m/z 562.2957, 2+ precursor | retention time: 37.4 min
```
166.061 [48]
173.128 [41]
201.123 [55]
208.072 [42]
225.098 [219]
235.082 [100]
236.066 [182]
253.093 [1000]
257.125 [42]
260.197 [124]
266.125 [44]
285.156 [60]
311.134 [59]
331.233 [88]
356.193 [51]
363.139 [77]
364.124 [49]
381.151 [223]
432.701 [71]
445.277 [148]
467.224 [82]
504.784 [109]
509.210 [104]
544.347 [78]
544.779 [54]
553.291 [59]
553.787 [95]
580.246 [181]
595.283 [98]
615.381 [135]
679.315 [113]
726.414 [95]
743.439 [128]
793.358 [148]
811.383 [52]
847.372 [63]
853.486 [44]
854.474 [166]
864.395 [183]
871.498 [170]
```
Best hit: DHQQAVNALK (prob. 0.99)
Formula: C47H78N16O16; Precursor mass error: -1.2 ppm; Explained intensity: 84%; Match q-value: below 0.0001; Species: Ruegeria pomeroyi; Residues whose order the peaks leave open: L9-K10
Marked peaks: a_2 at 225.098, b_2-H2O at 235.082, b_2 at 253.093, int(QQ) at 257.125, y_2 at 260.197, int(HQ) at 266.125, int(AVN) at 285.156, y_3 at 331.233, int(AVNA) at 356.193, b_3-H2O at 363.139, b_3-NH3 at 364.124, b_3 at 381.151, b_8(2+) at 432.701, y_4 at 445.277, y_9(2+) at 504.784, b_4 at 509.210, y_5 at 544.347, prec-H2O(2+) at 553.291, prec-NH3(2+) at 553.787, b_5 at 580.246, y_6 at 615.381, b_6 at 679.315, y_7-NH3 at 726.414, y_7 at 743.439, b_7 at 793.358, b_8-NH3 at 847.372, y_8-NH3 at 854.474, b_8 at 864.395, y_8 at 871.498

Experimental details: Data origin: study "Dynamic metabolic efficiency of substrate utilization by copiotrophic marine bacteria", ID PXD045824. Species listed for the study: Alteromonas macleodii and Ruegeria pomeroyi DSS-3. Sample details: strain: DSS-3; material: cells; medium: acetate. Protein cleavage by trypsin. Source instrument: Orbitrap Fusion.